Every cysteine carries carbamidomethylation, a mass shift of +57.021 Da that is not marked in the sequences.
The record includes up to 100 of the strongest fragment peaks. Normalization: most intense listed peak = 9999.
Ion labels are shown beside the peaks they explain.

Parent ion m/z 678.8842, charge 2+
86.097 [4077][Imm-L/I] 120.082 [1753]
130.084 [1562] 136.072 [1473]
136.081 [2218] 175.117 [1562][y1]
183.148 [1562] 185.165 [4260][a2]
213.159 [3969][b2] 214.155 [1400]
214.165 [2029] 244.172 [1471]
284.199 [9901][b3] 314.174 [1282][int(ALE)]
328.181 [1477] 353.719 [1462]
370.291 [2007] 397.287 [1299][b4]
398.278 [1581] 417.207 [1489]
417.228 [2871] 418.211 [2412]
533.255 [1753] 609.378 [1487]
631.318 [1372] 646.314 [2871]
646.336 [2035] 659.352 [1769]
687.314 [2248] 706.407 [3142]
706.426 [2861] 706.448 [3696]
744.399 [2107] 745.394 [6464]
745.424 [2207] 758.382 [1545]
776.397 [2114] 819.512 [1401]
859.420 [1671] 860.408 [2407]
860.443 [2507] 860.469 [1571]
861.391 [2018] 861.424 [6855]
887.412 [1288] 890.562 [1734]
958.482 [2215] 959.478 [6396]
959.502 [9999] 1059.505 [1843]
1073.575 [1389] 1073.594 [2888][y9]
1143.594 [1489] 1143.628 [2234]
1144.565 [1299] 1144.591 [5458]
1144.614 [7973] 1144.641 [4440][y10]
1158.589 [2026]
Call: LVALETGIQKER
Certainty: highly likely, 90%
Molecular formula: C59H105N17O19
Mass error: -17.2 ppm
Intensity explained: 21%
Bond coverage: 4 of 11
Species: Homo sapiens
Order taken from the database: L1-V2, E5-E11

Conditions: Species sampled: Homo sapiens. Sample conditions: strain: 201B7 induced pluripotent stem cell line (passage 32); material: cell lysate tryptic digest. Proteolytic enzyme: trypsin. What were the spectra measured on? TripleTOF 5600.